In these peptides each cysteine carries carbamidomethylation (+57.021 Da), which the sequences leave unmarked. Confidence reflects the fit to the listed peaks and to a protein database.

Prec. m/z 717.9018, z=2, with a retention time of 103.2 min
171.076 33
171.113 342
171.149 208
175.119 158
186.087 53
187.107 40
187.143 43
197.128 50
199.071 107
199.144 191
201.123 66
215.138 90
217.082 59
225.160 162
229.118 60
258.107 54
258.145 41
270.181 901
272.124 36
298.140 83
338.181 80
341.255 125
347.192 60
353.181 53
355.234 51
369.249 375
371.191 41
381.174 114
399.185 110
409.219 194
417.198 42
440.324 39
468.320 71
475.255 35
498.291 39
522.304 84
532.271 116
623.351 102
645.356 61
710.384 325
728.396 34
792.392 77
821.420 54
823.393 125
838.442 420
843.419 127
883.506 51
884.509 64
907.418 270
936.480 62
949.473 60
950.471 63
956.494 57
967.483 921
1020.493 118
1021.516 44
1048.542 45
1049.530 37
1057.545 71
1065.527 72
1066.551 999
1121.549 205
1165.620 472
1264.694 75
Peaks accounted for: 1066.551 -> y9, 967.483 -> y8, 270.181 -> b3, 1165.620 -> y10, 838.442 -> y7, 369.249 -> b4, 171.113 -> b2, 710.384 -> y6, 171.149 -> internal VV-CO, 409.219 -> y3, 199.144 -> internal VV, 175.119 -> y1, 341.255 -> a4, 623.351 -> y5, 215.138 -> internal TI, 522.304 -> y4, 338.181 -> y2, 1264.694 -> y11, 468.320 -> b5, 201.123 -> internal VE-CO, 950.471 -> y8-H2O 13C, 229.118 -> internal VE, 949.473 -> y8-H2O, 821.420 -> y7-NH3, 258.107 -> internal EQ, 197.128 -> internal TI-H2O, 1048.542 -> y9-H2O, 187.143 -> internal TI-CO, 440.324 -> a5, 1049.530 -> y9-NH3
ID: GIVVVEQSTIAYR, probability 0.99
Calculated monoisotopic mass: 1433.7878 Da
Precursor error: +0.8 ppm
Matched intensity: 71%
Backbone bonds with an ion: 11 of 12
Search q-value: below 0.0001
Protein: Large ribosomal subunit protein uL3 (rplC, O66431)
Taxon: Aquifex aeolicus

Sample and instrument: Material from Aquifex aeolicus was analysed. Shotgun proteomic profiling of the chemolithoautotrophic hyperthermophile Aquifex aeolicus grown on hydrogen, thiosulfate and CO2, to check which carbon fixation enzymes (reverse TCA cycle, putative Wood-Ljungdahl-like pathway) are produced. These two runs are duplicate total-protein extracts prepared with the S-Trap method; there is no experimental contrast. Sample details: strain: VF5; material: cells; medium: SME mineral medium with thiosulfate under H2/CO2; time: late exponential phase; extract: total protein extract (5% SDS), S-Trap digestion. The proteins were cleaved with trypsin. Data were collected with HCD fragmentation on Q Exactive.